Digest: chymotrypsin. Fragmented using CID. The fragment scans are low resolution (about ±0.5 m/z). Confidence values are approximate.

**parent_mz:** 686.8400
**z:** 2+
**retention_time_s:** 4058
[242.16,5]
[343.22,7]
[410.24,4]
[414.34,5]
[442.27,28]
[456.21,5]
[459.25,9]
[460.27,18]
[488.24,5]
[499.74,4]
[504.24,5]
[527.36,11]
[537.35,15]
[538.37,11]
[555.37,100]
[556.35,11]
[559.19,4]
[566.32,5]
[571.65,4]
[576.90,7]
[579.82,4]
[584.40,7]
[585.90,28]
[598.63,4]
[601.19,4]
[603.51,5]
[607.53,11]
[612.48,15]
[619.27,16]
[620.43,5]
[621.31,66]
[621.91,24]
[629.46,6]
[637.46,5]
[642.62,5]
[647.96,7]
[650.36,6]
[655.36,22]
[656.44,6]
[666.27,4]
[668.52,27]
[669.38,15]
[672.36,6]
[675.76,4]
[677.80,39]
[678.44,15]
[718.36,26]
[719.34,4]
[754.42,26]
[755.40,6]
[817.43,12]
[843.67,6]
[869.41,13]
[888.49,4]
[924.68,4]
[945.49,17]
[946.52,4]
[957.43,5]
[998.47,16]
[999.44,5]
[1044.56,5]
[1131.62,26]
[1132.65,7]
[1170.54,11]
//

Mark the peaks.
| m/z | ion |
|---|---|
| 621.31 | b12++ |
| 677.80 | prec-H2O++ |
| 585.90 | b11++ |
| 754.42 | b7+ |
| 655.36 | a6+ |
| 619.27 | y6+ |
| 998.47 | b9+ |
| 537.35 | y10++ |
| 869.41 | b8+ |
| 1170.54 | b11+ |
| 584.40 | b5+ |
| 672.36 | y7-H2O+ |
| 755.40 | b7+ 13C |
| 629.46 | y12++ |
| 620.43 | y6+ 13C |
| 504.24 | y5+ |
| 566.32 | b5-H2O+ |
| 456.21 | b4+ |
| 999.44 | b9+ 13C |
| 666.27 | b6-NH3+ |
| 601.19 | y6-H2O+ |

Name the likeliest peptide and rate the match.
DIARQVADEGDAL
Estimated probability: 0.98

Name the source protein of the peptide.
Betaine--homocysteine S-methyltransferase 1 (BHMT, Q93088), residues 105 to 117.

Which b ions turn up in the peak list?
b4, b5, b7, b8, b9, b11 and b12.

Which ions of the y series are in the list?
y5, y6, y10 and y12.